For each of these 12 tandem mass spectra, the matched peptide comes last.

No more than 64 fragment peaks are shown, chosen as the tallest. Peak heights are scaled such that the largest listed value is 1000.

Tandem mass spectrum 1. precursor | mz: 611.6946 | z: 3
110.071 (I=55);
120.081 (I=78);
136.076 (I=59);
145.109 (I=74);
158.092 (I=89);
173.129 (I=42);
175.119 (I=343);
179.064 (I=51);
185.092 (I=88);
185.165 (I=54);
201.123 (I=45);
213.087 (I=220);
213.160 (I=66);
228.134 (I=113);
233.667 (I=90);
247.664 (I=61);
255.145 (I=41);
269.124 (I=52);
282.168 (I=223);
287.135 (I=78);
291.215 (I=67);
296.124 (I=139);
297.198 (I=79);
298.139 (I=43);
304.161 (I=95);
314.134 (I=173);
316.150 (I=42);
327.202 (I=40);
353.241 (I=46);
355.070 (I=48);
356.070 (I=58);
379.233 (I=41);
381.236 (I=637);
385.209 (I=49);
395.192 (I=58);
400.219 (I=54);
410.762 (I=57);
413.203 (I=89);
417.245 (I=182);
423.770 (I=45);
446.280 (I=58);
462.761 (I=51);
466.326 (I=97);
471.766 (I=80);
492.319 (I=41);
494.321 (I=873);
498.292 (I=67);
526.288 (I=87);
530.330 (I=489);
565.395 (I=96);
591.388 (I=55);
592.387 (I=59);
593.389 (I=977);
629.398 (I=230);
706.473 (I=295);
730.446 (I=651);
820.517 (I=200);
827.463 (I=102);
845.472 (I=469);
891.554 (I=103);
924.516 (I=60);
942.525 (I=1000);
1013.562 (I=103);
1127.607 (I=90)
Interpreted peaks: 175.119 y1+, 304.161 y2+, 417.245 y3+, 530.330 y4+, 629.398 y5+, 730.446 y6+, 845.472 y7+, 942.525 y8+, 471.766 y8++, 1013.562 y9+, 1127.607 y10+, 282.168 b1+, 381.236 b2+, 494.321 b3+, 247.664 b3++, 593.389 b4+, 297.198 b4++, 706.473 b5+, 820.517 b6+, 410.762 b6++, 891.554 b7+, 446.280 b7++, 158.092 y1-NH3+, 287.135 y2-NH3+, 400.219 y3-NH3+, 827.463 y7-H2O+, 924.516 y8-H2O+, 462.761 y8-H2O++, 353.241 a2+, 466.326 a3+, 565.395 a4+, 173.129 int(TV-CO), 185.092 int(PD-CO), 185.165 int(VI-CO), 201.123 int(TV), 213.087 int(PD), 213.160 int(VI), 228.134 int(LN), 296.124 int(PDT-H2O), 298.139 int(DTV-H2O), 314.134 int(PDT), 316.150 int(DTV), 327.202 int(VLN), 413.203 int(PDTV), 526.288 int(PDTVL), 110.071 immonium H, 145.109 tag ion
Sequences that fit: {"[iTRAQ4plex]-HVIVLNAPDTVLIER": "99%"}
Chemical formula: C80[13C]3H141N22[15N]O23; Theoretical neutral mass: 1832.0642 Da; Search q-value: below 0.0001; Protein: Adenylate kinase 8 (Ak8, Q32M07); Protein's organism: Mus musculus; Precursor neutral mass: 1832.062 Da; Residues whose order the peaks leave open: none

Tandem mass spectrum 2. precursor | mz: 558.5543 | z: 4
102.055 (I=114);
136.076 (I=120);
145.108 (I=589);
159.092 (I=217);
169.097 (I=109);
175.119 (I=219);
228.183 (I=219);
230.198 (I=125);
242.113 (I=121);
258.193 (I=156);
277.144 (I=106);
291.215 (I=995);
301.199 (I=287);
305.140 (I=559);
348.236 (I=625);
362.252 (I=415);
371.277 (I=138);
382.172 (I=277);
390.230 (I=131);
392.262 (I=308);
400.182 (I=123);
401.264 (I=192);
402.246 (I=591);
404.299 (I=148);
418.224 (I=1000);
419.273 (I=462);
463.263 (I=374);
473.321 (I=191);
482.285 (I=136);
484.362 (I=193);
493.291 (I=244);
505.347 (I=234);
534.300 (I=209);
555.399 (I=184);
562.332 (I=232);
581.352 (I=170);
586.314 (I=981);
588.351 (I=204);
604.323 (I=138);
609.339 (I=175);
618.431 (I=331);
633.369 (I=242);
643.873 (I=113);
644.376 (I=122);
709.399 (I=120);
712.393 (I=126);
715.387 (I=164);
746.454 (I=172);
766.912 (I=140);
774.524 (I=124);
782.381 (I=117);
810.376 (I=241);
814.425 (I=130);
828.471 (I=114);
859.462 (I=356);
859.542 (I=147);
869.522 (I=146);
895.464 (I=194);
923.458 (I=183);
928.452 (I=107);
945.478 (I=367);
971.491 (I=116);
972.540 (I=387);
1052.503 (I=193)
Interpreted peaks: 291.215 y1+, 419.273 y2+, 534.300 y3+, 945.478 y7+, 609.339 y8++, 709.399 y10++, 766.912 y11++, 305.140 b1+, 418.224 b2+, 586.314 b4+, 814.425 b6+, 643.873 b9++, 401.264 y2-H2O+, 402.246 y2-NH3+, 928.452 y7-NH3+, 277.144 a1+, 390.230 a2+, 473.321 int(SLK[iTRAQ4plex]), 588.351 int(DSLK[iTRAQ4plex]), 102.055 immonium E, 145.108 tag ion, 644.376 b9++ isotope
Sequences that fit: {"[iTRAQ4plex]-C[Carbamidomethyl]IPALDSLK[iTRAQ4plex]PANEDQK[iTRAQ4plex]": "99%"}
Chemical formula: C88[13C]9H163N24[15N]3O30S; Theoretical neutral mass: 2230.1993 Da; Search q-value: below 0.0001; Protein: 60 kDa heat shock protein, mitochondrial (Hspd1, P63038); Protein's organism: Mus musculus; Precursor neutral mass: 2230.188 Da; Residues whose order the peaks leave open: P3-A4, S7-L8, P10-E13

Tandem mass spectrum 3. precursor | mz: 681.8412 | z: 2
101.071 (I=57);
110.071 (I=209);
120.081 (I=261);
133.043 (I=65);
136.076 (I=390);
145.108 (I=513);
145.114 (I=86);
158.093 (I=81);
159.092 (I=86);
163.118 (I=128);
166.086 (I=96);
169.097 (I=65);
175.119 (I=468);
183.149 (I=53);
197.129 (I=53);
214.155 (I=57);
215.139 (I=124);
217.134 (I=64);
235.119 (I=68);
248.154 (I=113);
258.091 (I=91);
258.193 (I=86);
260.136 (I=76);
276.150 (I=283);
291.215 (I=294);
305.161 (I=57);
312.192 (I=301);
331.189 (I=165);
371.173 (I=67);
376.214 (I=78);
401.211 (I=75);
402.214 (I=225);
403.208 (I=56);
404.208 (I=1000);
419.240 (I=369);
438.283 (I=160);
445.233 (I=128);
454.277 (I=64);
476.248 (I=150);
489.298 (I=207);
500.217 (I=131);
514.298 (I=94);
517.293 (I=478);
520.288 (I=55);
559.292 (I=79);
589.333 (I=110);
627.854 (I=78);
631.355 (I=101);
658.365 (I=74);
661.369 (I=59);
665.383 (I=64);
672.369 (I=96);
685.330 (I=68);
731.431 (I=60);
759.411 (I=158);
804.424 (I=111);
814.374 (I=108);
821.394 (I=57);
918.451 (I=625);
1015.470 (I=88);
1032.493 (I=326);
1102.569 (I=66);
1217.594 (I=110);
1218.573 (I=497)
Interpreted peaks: 175.119 y1+, 419.240 y3+, 661.369 y5+, 821.394 y6+, 918.451 y7+, 1032.493 y8+, 331.189 b1+, 445.233 b2+, 158.093 y1-NH3+, 305.161 y2-NH3+, 402.214 y3-NH3+, 1015.470 y8-NH3+, 371.173 int(PC[Carbamidomethyl]L), 500.217 int(PC[Carbamidomethyl]LE), 120.081 immonium F, 133.043 immonium C(cam), 159.092 immonium W, 145.108 tag ion
Sequences that fit: {"[iTRAQ4plex]-WNPC[Carbamidomethyl]LEPFR": "99%"}
Chemical formula: C60[13C]3H91N16[15N]O15S; Theoretical neutral mass: 1361.6672 Da; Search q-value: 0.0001; Protein: Biotinidase (Btd, Q8CIF4); Protein's organism: Mus musculus; Precursor neutral mass: 1361.668 Da; Residues whose order the peaks leave open: L5-E6, P7-F8

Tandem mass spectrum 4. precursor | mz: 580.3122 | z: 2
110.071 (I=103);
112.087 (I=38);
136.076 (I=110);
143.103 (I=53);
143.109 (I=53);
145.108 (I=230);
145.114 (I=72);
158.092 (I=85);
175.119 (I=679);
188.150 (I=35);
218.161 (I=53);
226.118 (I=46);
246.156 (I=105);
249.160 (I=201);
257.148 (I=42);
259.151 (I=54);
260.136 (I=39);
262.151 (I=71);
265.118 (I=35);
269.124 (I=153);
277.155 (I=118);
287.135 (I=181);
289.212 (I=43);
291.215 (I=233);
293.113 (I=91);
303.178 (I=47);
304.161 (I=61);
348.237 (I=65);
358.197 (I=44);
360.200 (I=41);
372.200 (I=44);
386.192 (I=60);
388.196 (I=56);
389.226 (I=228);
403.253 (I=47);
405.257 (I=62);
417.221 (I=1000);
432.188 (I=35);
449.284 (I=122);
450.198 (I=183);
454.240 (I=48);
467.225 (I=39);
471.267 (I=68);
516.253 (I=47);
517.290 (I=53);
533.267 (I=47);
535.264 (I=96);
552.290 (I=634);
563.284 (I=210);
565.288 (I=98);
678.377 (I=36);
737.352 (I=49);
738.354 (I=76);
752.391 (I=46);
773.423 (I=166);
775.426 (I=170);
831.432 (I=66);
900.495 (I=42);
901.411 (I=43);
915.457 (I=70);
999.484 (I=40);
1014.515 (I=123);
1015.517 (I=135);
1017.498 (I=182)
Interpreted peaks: 175.119 y1+, 303.178 y2+, 471.267 y4+, 900.495 y8+, 260.136 b1+, 158.092 y1-NH3+, 454.240 y4-NH3+, 112.087 immonium R-NH3, 145.108 tag ion
Sequences that fit: {"[iTRAQ4plex]-DNTTLPAQR": "90%"}
Chemical formula: C45[13C]3H82N15[15N]O17; Theoretical neutral mass: 1158.6115 Da; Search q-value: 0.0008; Protein: Protein chibby homolog 2 (Cby2, Q32MG2); Protein's organism: Mus musculus; Precursor neutral mass: 1158.610 Da; Residues whose order the peaks leave open: N2-L5, P6-A7

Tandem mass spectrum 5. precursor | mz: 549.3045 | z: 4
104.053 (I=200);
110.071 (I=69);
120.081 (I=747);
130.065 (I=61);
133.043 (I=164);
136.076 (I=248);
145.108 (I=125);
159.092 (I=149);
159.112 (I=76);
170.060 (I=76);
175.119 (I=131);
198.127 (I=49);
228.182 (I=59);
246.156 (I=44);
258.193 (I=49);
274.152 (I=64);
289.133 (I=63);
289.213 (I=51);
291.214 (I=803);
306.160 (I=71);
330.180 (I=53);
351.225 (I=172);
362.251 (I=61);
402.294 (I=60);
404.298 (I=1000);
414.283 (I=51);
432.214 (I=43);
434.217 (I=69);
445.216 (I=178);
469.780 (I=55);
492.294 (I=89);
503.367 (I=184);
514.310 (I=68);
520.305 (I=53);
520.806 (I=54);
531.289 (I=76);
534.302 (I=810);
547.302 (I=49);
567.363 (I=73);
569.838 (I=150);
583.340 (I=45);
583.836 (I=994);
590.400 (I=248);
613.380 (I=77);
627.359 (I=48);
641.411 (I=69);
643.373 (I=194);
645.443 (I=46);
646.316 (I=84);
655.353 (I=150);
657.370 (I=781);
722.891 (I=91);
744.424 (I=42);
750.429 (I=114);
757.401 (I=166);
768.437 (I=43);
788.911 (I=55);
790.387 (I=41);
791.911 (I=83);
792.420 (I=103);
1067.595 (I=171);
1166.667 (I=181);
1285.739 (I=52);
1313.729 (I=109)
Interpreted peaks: 291.214 y1+, 404.298 y2+, 503.367 y3+, 590.400 y4+, 750.429 y5+, 274.152 b1+, 469.780 b7++, 1067.595 b8+, 534.302 b8++, 1166.667 b9+, 583.836 b9++, 1313.729 b10+, 657.370 b10++, 722.891 b11++, 246.156 a1+, 1285.739 a10+, 104.053 immonium M, 120.081 immonium F, 133.043 immonium C(cam), 145.108 tag ion
Sequences that fit: {"[iTRAQ4plex]-ELNARPLEVFMC[Carbamidomethyl]SVLK[iTRAQ4plex]": "99%"}
Chemical formula: C92[13C]6H164N24[15N]2O26S2; Theoretical neutral mass: 2193.1894 Da; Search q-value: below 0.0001; Protein: Small COPII coat GTPase SAR1B (Sar1b, Q9CQC9); Protein's organism: Mus musculus; Precursor neutral mass: 2193.189 Da; Residues whose order the peaks leave open: L2-L7

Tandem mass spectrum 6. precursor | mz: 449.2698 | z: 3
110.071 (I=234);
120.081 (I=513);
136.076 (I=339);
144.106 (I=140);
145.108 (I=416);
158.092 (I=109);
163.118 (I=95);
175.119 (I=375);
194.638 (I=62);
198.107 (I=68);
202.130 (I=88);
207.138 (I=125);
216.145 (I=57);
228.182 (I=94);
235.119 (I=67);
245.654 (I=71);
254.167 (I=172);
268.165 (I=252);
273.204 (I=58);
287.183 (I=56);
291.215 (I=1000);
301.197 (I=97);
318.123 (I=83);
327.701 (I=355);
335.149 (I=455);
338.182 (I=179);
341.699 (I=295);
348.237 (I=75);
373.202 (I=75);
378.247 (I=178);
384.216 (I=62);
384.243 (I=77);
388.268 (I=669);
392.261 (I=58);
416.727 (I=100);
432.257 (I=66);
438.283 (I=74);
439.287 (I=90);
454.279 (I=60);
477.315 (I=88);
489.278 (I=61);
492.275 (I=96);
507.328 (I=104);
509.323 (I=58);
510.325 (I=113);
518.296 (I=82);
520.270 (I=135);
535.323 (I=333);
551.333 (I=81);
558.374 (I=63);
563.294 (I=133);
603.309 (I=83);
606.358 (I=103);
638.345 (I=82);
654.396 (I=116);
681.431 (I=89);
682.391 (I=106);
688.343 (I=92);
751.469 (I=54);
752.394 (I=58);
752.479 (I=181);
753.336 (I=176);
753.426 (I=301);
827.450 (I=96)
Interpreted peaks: 291.215 y1+, 388.268 y2+, 194.638 y2++, 551.333 y3+, 535.323 b3+, 268.165 b3++, 682.391 b4+, 341.699 b4++, 273.204 y1-H2O+, 518.296 b3-NH3+, 507.328 a3+, 654.396 a4+, 110.071 immonium H, 120.081 immonium F, 136.076 immonium Y, 145.108 tag ion
Sequences that fit: {"[iTRAQ4plex]-RPHFLYPK[iTRAQ4plex]": "99%"}
Chemical formula: C60[13C]6H100N16[15N]2O12; Theoretical neutral mass: 1344.7910 Da; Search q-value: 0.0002; Protein: Clusterin (Clu, Q06890); Protein's organism: Mus musculus; Precursor neutral mass: 1344.788 Da; Residues whose order the peaks leave open: R1-H3

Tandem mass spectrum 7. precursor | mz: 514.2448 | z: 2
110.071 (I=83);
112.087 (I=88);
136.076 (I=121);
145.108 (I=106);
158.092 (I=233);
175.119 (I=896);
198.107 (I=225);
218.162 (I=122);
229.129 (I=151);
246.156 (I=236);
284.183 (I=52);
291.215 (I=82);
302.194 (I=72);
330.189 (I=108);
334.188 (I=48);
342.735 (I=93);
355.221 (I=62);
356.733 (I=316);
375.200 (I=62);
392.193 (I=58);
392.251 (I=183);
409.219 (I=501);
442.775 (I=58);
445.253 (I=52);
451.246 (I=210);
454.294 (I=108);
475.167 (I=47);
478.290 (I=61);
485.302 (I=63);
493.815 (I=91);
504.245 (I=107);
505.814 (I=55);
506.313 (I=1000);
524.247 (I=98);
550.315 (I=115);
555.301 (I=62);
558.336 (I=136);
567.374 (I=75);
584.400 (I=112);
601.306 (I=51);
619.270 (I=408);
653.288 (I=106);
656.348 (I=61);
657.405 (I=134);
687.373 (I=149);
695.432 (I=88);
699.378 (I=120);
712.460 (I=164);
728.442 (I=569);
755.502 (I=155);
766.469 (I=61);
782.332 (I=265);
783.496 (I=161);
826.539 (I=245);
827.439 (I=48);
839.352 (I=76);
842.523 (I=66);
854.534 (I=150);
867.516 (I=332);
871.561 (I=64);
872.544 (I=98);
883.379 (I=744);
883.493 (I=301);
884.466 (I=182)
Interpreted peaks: 175.119 y1+, 409.219 y3+, 524.247 y4+, 653.288 y5+, 246.156 b1+, 375.200 b2+, 504.245 b3+, 619.270 b4+, 782.332 b5+, 158.092 y1-NH3+, 229.129 y2-NH3+, 392.193 y3-NH3+, 218.162 a1+, 112.087 immonium R-NH3, 136.076 immonium Y, 145.108 tag ion
Sequences that fit: {"[iTRAQ4plex]-TEEDYAR": "99%"}
Chemical formula: C40[13C]3H66N11[15N]O17; Theoretical neutral mass: 1026.4740 Da; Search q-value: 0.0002; Protein: Protein CREG1 (Creg1, O88668); Protein's organism: Mus musculus; Precursor neutral mass: 1026.475 Da; Residues whose order the peaks leave open: none

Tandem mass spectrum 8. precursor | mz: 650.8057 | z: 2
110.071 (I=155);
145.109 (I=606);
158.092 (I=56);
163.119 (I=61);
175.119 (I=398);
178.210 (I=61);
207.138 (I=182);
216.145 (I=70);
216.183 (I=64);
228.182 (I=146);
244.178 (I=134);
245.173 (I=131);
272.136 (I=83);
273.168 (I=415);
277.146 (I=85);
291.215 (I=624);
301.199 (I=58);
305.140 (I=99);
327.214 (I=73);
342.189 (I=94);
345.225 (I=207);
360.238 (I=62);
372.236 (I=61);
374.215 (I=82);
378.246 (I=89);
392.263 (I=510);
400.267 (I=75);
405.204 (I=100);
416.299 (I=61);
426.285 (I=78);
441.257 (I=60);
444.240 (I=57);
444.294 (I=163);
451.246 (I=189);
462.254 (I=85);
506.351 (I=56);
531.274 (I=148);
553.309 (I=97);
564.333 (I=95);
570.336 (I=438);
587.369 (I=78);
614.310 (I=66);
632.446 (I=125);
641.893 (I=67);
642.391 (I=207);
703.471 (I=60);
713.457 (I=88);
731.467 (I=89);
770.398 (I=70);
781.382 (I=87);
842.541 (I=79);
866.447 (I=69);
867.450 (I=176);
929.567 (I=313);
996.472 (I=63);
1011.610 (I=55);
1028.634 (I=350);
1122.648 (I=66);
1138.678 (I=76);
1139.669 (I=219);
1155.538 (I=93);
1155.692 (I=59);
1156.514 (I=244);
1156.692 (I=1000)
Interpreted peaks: 291.215 y1+, 451.246 y2+, 564.333 y3+, 781.382 y5+, 996.472 y7+, 305.140 b1+, 277.146 a1+, 145.109 tag ion
Sequences that fit: {"[iTRAQ4plex]-C[Carbamidomethyl]SQGC[Carbamidomethyl]IC[Carbamidomethyl]K[iTRAQ4plex]": "90%"}
Chemical formula: C45[13C]6H89N15[15N]2O16S3; Theoretical neutral mass: 1299.5977 Da; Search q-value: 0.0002; Protein: Metallothionein-2 (Mt2, P02798); Protein's organism: Mus musculus; Precursor neutral mass: 1299.597 Da; Residues whose order the peaks leave open: S2-Q3, G4-C5

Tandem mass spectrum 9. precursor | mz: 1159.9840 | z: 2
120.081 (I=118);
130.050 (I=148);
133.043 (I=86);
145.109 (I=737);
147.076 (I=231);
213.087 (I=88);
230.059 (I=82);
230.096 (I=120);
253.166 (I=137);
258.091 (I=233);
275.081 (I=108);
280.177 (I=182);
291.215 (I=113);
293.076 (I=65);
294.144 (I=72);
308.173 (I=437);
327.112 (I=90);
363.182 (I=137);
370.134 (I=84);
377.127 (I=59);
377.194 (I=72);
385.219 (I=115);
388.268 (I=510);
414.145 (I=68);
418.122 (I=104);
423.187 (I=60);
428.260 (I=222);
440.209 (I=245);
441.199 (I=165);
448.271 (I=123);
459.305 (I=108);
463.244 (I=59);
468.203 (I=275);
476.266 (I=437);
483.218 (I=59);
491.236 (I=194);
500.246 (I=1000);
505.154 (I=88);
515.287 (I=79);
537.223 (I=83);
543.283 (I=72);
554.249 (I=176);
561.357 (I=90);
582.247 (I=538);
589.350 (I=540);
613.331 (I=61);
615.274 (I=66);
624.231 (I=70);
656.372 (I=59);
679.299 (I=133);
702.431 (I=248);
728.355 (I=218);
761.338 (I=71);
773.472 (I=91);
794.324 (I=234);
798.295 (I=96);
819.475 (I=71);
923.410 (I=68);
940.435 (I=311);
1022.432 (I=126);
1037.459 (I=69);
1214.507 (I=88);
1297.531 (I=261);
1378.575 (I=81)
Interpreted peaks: 147.076 y1+, 294.144 y2+, 798.295 y6+, 1297.531 y10+, 308.173 b1+, 468.203 b2+, 582.247 b3+, 679.299 b4+, 794.324 b5+, 1022.432 b7+, 761.338 b11++, 130.050 y1-NH3+, 280.177 a1+, 440.209 a2+, 554.249 a3+, 385.219 int(DLR), 418.122 int(PC[Carbamidomethyl]C[Carbamidomethyl]), 441.199 int(PDLD), 500.246 int(DLRD), 505.154 int(PC[Carbamidomethyl]C[Carbamidomethyl]S), 120.081 immonium F, 133.043 immonium C(cam), 145.109 tag ion
Sequences that fit: {"[iTRAQ4plex]-YC[Carbamidomethyl]NPDLDLRDDPC[Carbamidomethyl]C[Carbamidomethyl]SFQ": "99%"}
Chemical formula: C93[13C]3H143N26[15N]O34S3; Theoretical neutral mass: 2317.9524 Da; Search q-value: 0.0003; Protein: Epididymal protein 13 (Eddm13, E9Q7F5); Protein's organism: Mus musculus; Precursor neutral mass: 2317.953 Da; Residues whose order the peaks leave open: L6-D7, L8-D11, P12-S15

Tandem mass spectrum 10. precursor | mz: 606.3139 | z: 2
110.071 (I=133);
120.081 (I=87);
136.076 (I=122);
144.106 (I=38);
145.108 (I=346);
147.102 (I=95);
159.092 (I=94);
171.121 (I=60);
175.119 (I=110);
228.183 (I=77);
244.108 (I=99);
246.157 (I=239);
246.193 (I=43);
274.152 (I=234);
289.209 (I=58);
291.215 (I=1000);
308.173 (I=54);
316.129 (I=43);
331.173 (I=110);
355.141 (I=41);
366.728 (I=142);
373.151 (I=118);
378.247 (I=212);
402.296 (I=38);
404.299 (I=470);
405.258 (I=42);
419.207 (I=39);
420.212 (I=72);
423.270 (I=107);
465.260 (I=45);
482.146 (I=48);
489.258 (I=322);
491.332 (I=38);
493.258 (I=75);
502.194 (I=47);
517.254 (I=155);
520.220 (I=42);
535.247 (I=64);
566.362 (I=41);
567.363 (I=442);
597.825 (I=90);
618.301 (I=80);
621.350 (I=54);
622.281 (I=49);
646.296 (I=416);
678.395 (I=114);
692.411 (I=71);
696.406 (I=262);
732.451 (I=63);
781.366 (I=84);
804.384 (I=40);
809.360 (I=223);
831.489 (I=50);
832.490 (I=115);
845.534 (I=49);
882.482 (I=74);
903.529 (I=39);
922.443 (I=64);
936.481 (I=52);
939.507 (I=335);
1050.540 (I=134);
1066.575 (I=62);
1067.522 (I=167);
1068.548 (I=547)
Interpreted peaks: 175.119 y1+, 692.411 y6+, 936.481 y8+, 520.220 b3+, 120.081 immonium F, 145.108 tag ion
Sequences that fit: {"[iTRAQ4plex]-MEDAVTFVR": "90%"}
Chemical formula: C50[13C]3H86N13[15N]O16S; Theoretical neutral mass: 1210.6138 Da; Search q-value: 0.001; Protein: FAST kinase domain-containing protein 2, mitochondrial (Fastkd2, Q922E6); Protein's organism: Mus musculus; Precursor neutral mass: 1210.613 Da; Residues whose order the peaks leave open: E2-D3, A4-V8

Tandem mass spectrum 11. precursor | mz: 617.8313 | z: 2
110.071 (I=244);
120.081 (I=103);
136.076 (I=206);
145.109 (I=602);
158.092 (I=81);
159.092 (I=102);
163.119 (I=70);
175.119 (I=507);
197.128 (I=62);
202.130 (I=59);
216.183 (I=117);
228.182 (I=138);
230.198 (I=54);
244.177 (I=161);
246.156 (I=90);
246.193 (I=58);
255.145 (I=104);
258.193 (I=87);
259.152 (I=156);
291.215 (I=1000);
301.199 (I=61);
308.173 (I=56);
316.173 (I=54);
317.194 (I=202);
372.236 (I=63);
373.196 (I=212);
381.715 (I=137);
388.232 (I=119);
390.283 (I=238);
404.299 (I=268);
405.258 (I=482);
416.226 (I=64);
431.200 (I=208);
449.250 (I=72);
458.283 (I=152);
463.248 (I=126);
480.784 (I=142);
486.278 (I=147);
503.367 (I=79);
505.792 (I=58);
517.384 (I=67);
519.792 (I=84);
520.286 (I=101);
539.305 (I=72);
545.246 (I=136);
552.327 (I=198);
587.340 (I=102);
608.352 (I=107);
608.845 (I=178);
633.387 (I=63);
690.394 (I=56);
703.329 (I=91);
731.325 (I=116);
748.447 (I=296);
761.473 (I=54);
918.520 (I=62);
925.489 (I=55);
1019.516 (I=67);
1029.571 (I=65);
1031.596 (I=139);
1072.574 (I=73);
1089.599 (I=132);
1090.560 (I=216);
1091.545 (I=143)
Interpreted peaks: 175.119 y1+, 520.286 y4+, 690.394 y6+, 1019.516 y9+, 416.226 b3+, 158.092 y1-NH3+, 255.145 y2-NH3+, 317.194 a2+, 388.232 a3+, 120.081 immonium F, 145.109 tag ion
Sequences that fit: {"[iTRAQ4plex]-AEAELGTFPR": "90%"}
Chemical formula: C52[13C]3H87N14[15N]O17; Theoretical neutral mass: 1233.6475 Da; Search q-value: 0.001; Protein: Biogenesis of lysosome-related organelles complex 1 subunit 4 (Bloc1s4, Q8VED2); Protein's organism: Mus musculus; Precursor neutral mass: 1233.648 Da; Residues whose order the peaks leave open: E2-A3, L5-G6, T7-P9

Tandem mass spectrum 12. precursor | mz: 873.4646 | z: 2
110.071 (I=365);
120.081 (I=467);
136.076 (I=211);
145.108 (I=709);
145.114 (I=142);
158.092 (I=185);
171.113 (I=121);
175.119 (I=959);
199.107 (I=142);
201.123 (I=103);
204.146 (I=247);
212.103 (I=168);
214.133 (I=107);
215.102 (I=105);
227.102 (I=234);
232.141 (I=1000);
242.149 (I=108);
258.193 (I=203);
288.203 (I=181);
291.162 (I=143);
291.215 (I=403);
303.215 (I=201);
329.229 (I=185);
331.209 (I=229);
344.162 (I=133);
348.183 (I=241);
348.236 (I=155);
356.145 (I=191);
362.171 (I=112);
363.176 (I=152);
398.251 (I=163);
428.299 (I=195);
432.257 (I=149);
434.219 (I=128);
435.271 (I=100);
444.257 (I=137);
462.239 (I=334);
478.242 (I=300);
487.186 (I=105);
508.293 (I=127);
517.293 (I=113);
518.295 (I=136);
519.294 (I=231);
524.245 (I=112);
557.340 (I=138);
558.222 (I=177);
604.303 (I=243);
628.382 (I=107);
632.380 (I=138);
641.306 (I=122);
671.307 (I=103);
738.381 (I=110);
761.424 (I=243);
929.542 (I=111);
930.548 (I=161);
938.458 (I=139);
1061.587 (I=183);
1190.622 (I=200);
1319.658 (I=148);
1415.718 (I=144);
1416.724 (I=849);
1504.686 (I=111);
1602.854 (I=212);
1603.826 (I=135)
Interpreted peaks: 175.119 y1+, 929.542 y8+, 1415.718 y12+, 232.141 b1+, 331.209 b2+, 158.092 y1-NH3+, 204.146 a1+, 303.215 a2+, 356.145 int(PEE), 487.186 int(PEEM), 558.222 int(PEEMA), 671.307 int(PEEMAL), 145.108 tag ion
Sequences that fit: {"[iTRAQ4plex]-SVPEEMALLQSLER": "90%"}
Chemical formula: C72[13C]3H128N19[15N]O25S; Theoretical neutral mass: 1744.9151 Da; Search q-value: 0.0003; Protein: Leucine-rich repeat-containing protein 40 (Lrrc40, Q9CRC8); Protein's organism: Mus musculus; Precursor neutral mass: 1744.915 Da; Residues whose order the peaks leave open: P3-M6, A7-E13

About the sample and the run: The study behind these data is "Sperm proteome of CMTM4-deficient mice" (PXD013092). Biological source: Mus musculus. Sample details: material: sperm; itraq mix: Cmtm4 knockout and wild type. Protein digestion was performed with trypsin. MS used: Q Exactive.